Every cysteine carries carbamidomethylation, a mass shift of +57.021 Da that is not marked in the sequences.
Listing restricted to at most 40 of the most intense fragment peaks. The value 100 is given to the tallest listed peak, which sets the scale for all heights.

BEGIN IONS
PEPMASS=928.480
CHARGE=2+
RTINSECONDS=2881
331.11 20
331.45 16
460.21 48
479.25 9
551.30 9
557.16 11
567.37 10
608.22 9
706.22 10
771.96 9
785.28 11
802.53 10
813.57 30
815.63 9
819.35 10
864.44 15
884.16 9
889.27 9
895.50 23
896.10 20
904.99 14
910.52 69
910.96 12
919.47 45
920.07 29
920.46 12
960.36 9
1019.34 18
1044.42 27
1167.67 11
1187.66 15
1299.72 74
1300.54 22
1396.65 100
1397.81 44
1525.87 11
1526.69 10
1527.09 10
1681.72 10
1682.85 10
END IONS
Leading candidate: ILSSRPNQASLGGDEVGR, 99%
Mods: none
Molecular formula: C76H130N26O28
Calculated monoisotopic mass: 1854.9548 Da
Explained intensity: 56%
Backbone bonds with an ion: 10 of 17
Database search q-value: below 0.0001
Protein's organism: Prymnesium parvum
Neutral mass: 1854.945 Da
Order not shown by the fragments: S4-R5, P6-Q8, G12-D14, V16-G17
Annotated peaks:
331.11  y3
460.21  y4
557.16  b5 or y5-18
771.96  y15^2
785.28  y8-17
802.53  y8
815.63  y16^2
889.27  y9
919.47  precursor-18^2
960.36  y10
1167.67  b11
1299.72  y13
1300.54  y13 13C
1396.65  b14
1397.81  b14 13C
1525.87  b15
1526.69  b15 13C
1681.72  b17
1682.85  b17 13C

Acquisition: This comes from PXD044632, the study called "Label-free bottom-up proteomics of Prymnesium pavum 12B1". organism=Prymnesium parvum. Digestion: trypsin. Mass spectrometer Orbitrap Fusion, fragmentation CID. Fragment m/z values are accurate only to about 0.5.